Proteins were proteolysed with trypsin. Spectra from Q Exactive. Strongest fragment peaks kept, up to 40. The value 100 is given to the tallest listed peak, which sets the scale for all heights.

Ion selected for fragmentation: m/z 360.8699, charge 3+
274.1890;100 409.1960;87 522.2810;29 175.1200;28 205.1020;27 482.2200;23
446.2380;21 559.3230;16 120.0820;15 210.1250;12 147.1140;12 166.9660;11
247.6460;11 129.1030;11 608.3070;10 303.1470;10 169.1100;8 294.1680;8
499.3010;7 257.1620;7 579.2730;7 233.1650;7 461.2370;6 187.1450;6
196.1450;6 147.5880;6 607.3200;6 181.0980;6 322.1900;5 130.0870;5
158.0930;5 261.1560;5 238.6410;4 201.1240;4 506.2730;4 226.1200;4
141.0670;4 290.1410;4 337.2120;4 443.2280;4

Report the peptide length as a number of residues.
The peptide is 9 residues long.

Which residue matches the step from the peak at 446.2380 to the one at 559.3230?
Subtraction gives 113.0850, which matches the residue mass of leucine or isoleucine (L/I) (113.0841).

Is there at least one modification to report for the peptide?
No.

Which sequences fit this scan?
RHDIIGDVR, 99%

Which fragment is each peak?
ion	m/z
b2++	147.5880
y1-NH3	158.0930
y1	175.1200
b3++	205.1020
y2-NH3	257.1620
y2	274.1890
b2	294.1680
b3	409.1960
y4	446.2380
b4	522.2810
y5	559.3230

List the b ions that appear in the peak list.
b2, b3 and b4.

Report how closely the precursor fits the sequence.
The error is +4.0 ppm relative to the theoretical m/z of 360.8685.

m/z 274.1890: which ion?
m/z 274.1890 is due to y2, that is, the last 2 residues (VR), charge 1+.